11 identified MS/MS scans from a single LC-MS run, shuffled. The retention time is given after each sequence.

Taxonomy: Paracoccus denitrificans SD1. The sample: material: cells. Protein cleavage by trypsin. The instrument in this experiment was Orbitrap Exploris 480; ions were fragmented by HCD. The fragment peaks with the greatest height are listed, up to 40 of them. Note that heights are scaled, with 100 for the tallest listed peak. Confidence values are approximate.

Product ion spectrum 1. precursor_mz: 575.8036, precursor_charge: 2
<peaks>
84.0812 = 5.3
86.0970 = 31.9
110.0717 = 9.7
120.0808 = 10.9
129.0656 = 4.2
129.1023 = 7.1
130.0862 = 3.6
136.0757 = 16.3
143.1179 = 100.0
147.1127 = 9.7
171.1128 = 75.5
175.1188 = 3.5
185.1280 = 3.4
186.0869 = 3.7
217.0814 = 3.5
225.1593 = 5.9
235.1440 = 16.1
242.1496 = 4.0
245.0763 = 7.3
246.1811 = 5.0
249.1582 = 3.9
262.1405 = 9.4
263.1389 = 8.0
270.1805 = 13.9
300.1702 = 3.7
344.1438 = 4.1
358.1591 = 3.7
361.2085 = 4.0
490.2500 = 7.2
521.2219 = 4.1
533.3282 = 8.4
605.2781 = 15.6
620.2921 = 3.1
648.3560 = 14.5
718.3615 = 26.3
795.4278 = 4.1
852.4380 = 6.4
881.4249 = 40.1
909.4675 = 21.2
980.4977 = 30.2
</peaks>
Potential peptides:
1. GIVYIDEVDK (almost certain)
Peaks accounted for: imm(K-17) (84.08); imm(L/I) (86.10); y1-18 (129.10); y1-17 (130.09); imm(Y) (136.08); a2 (143.12); y1 (147.11); b2 (171.11); internal DE-28 (217.08); internal VY-28 (235.14); internal DE (245.08); y2 (262.14); internal VY (263.14); b3 (270.18); internal DEV (344.14); internal IDE (358.16); y3 (361.21); y4 (490.25); internal YIDE (521.22); y5 (605.28); y6 (718.36); y7 (881.42); y8 (980.50)
tR = 48.8 min

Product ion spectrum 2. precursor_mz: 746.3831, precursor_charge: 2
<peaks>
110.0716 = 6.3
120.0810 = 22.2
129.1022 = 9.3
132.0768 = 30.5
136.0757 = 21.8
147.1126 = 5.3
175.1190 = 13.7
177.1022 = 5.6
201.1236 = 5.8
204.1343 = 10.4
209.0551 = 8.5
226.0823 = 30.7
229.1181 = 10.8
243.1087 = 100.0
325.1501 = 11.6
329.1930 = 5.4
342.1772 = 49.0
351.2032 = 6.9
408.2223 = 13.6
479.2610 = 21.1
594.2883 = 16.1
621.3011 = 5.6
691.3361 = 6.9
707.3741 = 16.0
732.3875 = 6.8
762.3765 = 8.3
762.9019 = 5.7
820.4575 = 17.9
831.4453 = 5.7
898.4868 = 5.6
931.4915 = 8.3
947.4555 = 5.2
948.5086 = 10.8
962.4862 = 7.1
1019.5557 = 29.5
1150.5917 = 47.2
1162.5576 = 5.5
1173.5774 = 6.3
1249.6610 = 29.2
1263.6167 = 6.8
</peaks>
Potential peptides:
1. NQVMAQLLDAGFGK (almost certain)
Peaks accounted for: imm(F) (120.08); y1-18 (129.10); y1 (147.11); internal LD-28 (201.12); y2 (204.13); b2-17 (226.08); internal LD (229.12); b2 (243.11); b3-17 (325.15); b3 (342.18); y3 (351.20); y4 (408.22); y5 (479.26); y6 (594.29); y7 (707.37); y8 (820.46); b8 (898.49); y9-17 (931.49); y9 (948.51); y10 (1019.56); y11 (1150.59); y12 (1249.66)
tR = 82.8 min

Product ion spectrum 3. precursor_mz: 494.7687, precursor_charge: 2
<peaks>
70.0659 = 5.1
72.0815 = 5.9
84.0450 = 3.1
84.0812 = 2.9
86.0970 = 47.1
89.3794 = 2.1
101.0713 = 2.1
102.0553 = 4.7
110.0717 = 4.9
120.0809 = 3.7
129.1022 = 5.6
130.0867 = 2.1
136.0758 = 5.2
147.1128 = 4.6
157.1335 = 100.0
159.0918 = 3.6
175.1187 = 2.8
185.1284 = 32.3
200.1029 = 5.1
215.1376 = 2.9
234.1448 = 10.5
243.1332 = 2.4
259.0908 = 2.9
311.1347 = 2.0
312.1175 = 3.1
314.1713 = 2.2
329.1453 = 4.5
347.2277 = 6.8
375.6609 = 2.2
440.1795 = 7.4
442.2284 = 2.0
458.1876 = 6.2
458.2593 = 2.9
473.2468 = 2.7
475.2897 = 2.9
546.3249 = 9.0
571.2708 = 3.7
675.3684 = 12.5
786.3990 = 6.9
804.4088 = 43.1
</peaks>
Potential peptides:
1. AIEEAQISK (almost certain)
Peaks accounted for: imm(E-18) (84.05); imm(K-17) (84.08); imm(L/I) (86.10); imm(Q) (101.07); imm(E) (102.06); y1-18 (129.10); y1-17 (130.09); y1 (147.11); a2 (157.13); b2 (185.13); internal AQ (200.10); internal IE-28 (215.14); y2 (234.14); internal IE (243.13); internal EE (259.09); internal EAQ-18 (311.13); b3 (314.17); internal EAQ (329.15); y3 (347.23); internal EAQI (442.23); internal EEAQ (458.19); y4-17 (458.26); y4 (475.29); y5 (546.32); y6 (675.37); y7-18 (786.40); y7 (804.41)
tR = 18.4 min

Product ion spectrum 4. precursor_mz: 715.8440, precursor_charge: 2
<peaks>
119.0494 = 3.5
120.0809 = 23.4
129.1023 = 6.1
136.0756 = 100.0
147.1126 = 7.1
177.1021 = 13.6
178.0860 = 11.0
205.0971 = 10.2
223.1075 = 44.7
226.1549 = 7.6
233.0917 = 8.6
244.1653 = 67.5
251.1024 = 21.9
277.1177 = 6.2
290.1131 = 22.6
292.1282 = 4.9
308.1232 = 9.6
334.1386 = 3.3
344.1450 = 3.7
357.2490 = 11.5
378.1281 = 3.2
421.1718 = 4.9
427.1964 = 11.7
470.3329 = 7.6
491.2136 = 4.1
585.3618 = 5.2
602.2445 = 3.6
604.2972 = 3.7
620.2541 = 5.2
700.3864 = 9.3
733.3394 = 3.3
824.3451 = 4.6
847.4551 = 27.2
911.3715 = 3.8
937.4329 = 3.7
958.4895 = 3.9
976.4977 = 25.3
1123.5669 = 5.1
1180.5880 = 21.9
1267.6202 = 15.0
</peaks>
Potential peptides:
1. YSGFEFDDLLPK (almost certain)
Peaks accounted for: imm(F) (120.08); y1-18 (129.10); imm(Y) (136.08); y1 (147.11); internal GF-28 (177.10); internal GF (205.10); a2 (223.11); y2-18 (226.15); b2-18 (233.09); y2 (244.17); b2 (251.10); internal FE (277.12); b3-18 (290.11); internal SGF (292.13); b3 (308.12); internal GFE (334.14); internal DDL (344.15); y3 (357.25); internal FDD (378.13); internal SGFE (421.17); y4 (470.33); internal FDDL (491.21); y5 (585.36); y6 (700.39); y7 (847.46); y8-18 (958.49); y8 (976.50); y9 (1123.57); y10 (1180.59); y11 (1267.62)
tR = 90.7 min

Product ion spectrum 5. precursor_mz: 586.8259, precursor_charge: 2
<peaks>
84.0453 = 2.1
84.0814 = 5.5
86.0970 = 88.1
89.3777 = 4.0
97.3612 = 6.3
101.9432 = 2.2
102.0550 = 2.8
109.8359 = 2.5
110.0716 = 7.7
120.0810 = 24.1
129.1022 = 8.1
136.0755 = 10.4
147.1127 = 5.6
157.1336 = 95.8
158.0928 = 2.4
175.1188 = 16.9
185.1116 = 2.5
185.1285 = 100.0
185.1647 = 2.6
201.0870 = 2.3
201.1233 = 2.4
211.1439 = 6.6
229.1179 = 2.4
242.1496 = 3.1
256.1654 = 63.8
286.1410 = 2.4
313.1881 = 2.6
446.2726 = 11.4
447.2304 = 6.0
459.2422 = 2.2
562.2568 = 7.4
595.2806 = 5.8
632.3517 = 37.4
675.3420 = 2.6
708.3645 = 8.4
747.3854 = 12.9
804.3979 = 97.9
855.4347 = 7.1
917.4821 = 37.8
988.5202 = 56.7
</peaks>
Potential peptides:
1. ALALGDWSALR (almost certain)
Peaks accounted for: imm(L/I) (86.10); a2 (157.13); y1-17 (158.09); y1 (175.12); b2 (185.13); internal ALG (242.15); b3 (256.17); internal LGD (286.14); y4 (446.27); y8^2 (459.24); y5 (632.35); y6 (747.39); y7 (804.40); y8 (917.48); y9 (988.52)
tR = 76.8 min

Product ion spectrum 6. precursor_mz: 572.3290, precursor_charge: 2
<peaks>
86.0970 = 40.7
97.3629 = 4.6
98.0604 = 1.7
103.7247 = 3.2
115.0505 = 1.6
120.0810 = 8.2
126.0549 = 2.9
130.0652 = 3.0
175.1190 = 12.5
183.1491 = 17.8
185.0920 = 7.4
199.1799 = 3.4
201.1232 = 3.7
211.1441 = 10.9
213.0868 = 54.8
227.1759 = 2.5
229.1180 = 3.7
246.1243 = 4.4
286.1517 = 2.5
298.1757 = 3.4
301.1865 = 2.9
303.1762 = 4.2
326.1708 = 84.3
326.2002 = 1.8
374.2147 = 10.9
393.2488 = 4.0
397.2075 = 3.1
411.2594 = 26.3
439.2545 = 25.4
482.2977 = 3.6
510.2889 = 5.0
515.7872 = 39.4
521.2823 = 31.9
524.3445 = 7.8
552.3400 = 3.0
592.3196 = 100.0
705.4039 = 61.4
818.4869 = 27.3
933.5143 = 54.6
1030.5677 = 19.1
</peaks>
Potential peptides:
1. LPDLIAFAQR (almost certain)
Peaks accounted for: imm(L/I) (86.10); imm(F) (120.08); y1 (175.12); a2 (183.15); internal PD-28 (185.09); internal LI-28 (199.18); internal DL-28 (201.12); b2 (211.14); internal PD (213.09); internal LI (227.18); internal DL (229.12); y2-17 (286.15); a3 (298.18); y2 (303.18); b3 (326.17); y3 (374.21); a4 (411.26); b4 (439.25); internal PDLIA (510.29); y9^2 (515.79); y4 (521.28); a5 (524.34); b5 (552.34); y5 (592.32); y6 (705.40); y7 (818.49); y8 (933.51); y9 (1030.57)
tR = 80.7 min

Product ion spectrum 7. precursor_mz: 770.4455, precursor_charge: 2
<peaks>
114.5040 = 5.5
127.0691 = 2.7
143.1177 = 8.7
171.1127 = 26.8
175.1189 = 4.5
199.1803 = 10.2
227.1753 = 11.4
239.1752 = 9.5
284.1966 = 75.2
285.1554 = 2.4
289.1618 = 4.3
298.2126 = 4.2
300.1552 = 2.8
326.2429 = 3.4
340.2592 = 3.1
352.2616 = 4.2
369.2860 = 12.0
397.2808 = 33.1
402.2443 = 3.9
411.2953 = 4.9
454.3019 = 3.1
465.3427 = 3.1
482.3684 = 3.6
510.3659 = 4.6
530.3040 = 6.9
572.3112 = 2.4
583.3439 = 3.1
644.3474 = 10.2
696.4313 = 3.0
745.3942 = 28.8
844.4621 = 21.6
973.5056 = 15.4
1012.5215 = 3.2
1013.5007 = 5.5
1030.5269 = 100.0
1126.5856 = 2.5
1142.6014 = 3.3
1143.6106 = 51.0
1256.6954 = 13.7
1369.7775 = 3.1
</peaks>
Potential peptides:
1. AVLLLGEVTNGALNR (almost certain)
Peaks accounted for: a2 (143.12); b2 (171.11); y1 (175.12); internal LL-28 (199.18); internal LL (227.18); b3 (284.20); y2 (289.16); internal LGE (300.16); internal VLL (326.24); internal LLL (340.26); a4 (369.29); b4 (397.28); y3 (402.24); a5 (482.37); b5 (510.37); y5 (530.30); y11^2 (572.31); y6 (644.35); b7 (696.43); y7 (745.39); y8 (844.46); y9 (973.51); y10-18 (1012.52); y10-17 (1013.50); y10 (1030.53); y11-17 (1126.59); y11 (1143.61); y12 (1256.70); y13 (1369.78)
tR = 79.4 min

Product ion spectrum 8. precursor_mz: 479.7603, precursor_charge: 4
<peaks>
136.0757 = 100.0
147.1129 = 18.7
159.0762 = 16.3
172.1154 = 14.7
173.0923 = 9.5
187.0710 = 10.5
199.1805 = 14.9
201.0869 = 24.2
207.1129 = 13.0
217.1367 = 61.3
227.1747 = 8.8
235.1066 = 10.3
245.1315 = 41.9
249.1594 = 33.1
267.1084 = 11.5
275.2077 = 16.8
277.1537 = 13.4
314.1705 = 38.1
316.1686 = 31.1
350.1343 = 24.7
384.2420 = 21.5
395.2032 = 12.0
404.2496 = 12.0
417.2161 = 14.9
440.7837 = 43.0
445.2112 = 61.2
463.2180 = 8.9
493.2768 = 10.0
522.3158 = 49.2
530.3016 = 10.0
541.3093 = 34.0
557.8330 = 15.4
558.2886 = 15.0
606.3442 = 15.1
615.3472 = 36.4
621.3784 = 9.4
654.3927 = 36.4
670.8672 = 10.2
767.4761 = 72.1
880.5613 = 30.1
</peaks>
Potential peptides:
1. MIAELEDAYILLHEKK (almost certain)
Peaks accounted for: imm(Y) (136.08); y1 (147.11); internal DA-28 (159.08); internal AE-28 (173.09); internal DA (187.07); internal IL-28 (199.18); internal AE (201.09); internal AY-28 (207.11); a2 (217.14); internal IL (227.17); internal AY (235.11); b2 (245.13); internal YI-28 (249.16); internal HE (267.11); y2 (275.21); internal YI (277.15); internal IAE (314.17); b3 (316.17); internal DAY (350.13); y6^2 (384.24); internal HEK (395.20); y3 (404.25); a4 (417.22); y7^2 (440.78); b4 (445.21); internal DAYI (463.22); internal LLHE (493.28); y8^2 (522.32); y4 (541.31); y9^2 (557.83); y10-18^2 (606.34); y10^2 (615.35); y5 (654.39); y11-18^2 (670.87); y6 (767.48); y7 (880.56)
tR = 83.1 min

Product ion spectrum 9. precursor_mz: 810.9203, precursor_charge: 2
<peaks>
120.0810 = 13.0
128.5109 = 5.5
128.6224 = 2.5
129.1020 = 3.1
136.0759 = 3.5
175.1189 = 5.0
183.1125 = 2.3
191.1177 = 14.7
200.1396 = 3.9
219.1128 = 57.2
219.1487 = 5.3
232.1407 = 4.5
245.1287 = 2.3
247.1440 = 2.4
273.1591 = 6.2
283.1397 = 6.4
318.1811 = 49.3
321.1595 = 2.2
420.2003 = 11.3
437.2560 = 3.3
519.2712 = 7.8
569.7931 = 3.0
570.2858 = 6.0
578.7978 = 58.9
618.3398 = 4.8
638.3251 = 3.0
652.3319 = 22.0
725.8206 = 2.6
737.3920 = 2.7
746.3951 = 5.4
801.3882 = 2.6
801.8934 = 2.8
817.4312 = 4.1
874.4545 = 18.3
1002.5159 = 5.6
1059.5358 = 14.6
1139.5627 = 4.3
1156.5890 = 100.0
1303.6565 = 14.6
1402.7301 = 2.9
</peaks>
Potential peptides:
1. AFVFPGQGAQVVGMGR (almost certain)
Peaks accounted for: imm(F) (120.08); y1 (175.12); a2 (191.12); b2 (219.11); internal FV-28 (219.15); y2 (232.14); internal FP (245.13); internal FV (247.14); internal PGQ (283.14); b3 (318.18); y4 (420.20); y5 (519.27); y12-17^2 (570.29); y12^2 (578.80); y6 (618.34); y13^2 (652.33); y7 (746.40); y8 (817.43); y9 (874.45); y10 (1002.52); y11 (1059.54); y12-17 (1139.56); y12 (1156.59); y13 (1303.66); y14 (1402.73)
tR = 71.8 min

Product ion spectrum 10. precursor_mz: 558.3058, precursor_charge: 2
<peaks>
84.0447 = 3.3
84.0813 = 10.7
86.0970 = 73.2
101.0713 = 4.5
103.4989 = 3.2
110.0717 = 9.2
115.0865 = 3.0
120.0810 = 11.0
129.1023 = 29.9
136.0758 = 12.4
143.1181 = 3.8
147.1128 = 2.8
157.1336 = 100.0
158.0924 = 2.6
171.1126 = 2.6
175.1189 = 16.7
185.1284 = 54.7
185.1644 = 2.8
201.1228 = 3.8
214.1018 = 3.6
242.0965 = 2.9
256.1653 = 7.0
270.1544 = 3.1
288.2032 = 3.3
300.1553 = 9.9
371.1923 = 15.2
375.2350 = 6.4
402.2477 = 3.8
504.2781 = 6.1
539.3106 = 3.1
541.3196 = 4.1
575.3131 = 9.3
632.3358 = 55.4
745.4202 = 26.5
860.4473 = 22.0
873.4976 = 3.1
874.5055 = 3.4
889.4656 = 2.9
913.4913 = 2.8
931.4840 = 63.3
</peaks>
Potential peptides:
1. AIADLGAESIR (almost certain)
Peaks accounted for: imm(E-18) (84.04); imm(L/I) (86.10); internal LG-28 (143.12); a2 (157.13); y1-17 (158.09); internal LG (171.11); y1 (175.12); b2 (185.13); internal SI (201.12); b3 (256.17); y2 (288.20); internal IAD (300.16); b4 (371.19); y3 (375.24); y4 (504.28); y5 (575.31); y6 (632.34); y7 (745.42); y8 (860.45); y9 (931.48)
tR = 43.1 min

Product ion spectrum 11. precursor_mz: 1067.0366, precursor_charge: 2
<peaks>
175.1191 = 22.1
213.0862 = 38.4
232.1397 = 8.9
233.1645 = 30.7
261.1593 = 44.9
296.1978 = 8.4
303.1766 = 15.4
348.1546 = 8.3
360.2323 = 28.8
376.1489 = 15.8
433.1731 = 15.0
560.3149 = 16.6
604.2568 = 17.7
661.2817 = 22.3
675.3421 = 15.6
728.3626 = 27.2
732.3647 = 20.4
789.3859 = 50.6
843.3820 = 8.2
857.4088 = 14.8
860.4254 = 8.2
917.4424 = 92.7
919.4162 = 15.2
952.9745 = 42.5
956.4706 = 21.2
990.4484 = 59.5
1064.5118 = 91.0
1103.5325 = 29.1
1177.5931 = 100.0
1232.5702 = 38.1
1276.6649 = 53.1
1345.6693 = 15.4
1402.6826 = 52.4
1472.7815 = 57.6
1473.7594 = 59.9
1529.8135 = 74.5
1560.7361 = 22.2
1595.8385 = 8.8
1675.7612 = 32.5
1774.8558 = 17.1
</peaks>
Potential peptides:
1. IDPDYGPVVLFGAGGSGVEQR (almost certain)
Peaks accounted for: y1 (175.12); internal DP (213.09); internal LF-28 (233.16); internal LF (261.16); internal PVV (296.20); y2 (303.18); internal PDY (376.15); internal PDYG (433.17); b5 (604.26); b6 (661.28); y6 (675.34); y7 (732.36); y8 (789.39); b8 (857.41); y9 (860.43); y10 (917.44); y19^2 (952.97); b9 (956.47); y11 (1064.51); y12 (1177.59); y13 (1276.66); y15 (1472.78); y16 (1529.81)
tR = 82.2 min